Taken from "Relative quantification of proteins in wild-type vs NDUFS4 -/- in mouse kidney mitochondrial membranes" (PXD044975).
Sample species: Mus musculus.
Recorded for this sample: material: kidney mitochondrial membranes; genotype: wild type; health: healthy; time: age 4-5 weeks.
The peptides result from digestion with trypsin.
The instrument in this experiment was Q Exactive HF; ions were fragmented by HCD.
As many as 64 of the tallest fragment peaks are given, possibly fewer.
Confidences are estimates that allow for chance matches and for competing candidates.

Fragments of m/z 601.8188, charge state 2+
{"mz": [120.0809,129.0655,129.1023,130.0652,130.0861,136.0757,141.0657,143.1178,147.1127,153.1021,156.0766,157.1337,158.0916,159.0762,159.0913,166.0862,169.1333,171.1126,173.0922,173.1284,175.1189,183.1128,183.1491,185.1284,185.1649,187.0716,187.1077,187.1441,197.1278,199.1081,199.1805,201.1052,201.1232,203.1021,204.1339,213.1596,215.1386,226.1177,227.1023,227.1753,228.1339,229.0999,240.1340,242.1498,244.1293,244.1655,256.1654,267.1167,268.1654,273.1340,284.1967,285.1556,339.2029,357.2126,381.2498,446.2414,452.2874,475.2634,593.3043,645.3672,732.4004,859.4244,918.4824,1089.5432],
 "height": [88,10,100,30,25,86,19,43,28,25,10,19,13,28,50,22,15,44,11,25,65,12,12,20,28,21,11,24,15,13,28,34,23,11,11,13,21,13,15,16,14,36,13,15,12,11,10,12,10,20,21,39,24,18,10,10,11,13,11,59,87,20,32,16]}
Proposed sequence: LGNWSGLNSVR
Confidence: 99%
Cleavages seen: 7 of 10; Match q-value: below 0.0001; Protein match: D-amino-acid oxidase (Dao, P18894); Species: Mus musculus; Termini: one end was not made by the enzyme
Peaks accounted for:
| m/z | ion |
|---|---|
| 143.1178 | a2 |
| 153.1021 | b2-H2O |
| 158.0916 | y1-NH3 |
| 159.0913 | Imm-W |
| 171.1126 | b2 |
| 175.1189 | y1 |
| 285.1556 | b3 |
| 475.2634 | y4 |
| 593.3043 | prec-NH3++ |
| 645.3672 | y6 |
| 732.4004 | y7 |
| 918.4824 | y8 |
| 1089.5432 | y10 |